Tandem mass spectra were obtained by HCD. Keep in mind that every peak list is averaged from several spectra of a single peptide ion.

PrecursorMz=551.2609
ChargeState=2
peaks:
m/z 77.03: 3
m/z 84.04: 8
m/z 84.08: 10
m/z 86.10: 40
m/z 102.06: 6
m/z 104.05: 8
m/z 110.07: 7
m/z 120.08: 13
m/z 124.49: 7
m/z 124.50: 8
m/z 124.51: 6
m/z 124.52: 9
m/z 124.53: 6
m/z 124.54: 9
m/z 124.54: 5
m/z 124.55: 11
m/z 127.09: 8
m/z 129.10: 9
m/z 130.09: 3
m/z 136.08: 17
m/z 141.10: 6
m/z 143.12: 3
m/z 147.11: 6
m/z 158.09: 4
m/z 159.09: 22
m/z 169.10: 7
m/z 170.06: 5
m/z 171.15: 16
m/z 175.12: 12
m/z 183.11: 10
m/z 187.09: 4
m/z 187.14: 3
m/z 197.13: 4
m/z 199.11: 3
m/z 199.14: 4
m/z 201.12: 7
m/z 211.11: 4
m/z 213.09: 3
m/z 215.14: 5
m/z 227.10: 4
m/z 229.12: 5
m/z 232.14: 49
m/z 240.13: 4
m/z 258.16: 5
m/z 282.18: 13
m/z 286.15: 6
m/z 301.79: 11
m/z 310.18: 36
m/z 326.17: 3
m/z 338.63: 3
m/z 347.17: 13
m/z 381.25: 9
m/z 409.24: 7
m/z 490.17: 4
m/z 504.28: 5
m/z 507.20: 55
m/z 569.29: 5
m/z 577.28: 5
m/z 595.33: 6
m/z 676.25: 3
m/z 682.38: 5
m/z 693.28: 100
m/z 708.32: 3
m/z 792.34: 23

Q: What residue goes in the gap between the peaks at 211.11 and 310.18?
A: The difference is 99.07, which corresponds to valine (V), residue mass 99.07.

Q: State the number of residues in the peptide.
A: The peptide has 9 residues.

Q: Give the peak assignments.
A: 175.12 = y1 +R | 232.14 = y2 +G | 347.17 = y3 +D | 507.20 = y4 +C(+57.02) | 693.28 = y5 +W | 792.34 = y6 +V | 211.11 = b2 +Q(-17.03)V | 310.18 = b3 +V | 409.24 = b4 +V | 595.33 = b5 +W | 158.09 = y1-NH3 | 490.17 = y4-NH3 | 676.25 = y5-NH3 | 338.63 = y5-NH3++ | 84.04 = a1 | 183.11 = a2 | 282.18 = a3 | 381.25 = a4 | 171.15 = internal VV-CO | 199.14 = internal VV | 258.16 = internal VW-CO | 286.15 = internal VW | 159.09 = imm W

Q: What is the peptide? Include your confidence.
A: Q(-17.03)VVVWC(+57.02)DGR, confident, 99%

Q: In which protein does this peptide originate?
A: T-protein (tyrA, P07023), residues 210 to 218.

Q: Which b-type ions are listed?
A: b2, b3, b4 and b5.

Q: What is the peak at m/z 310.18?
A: It is b3 at m/z 310.18: the first 3 residues (QVV), charge 1+.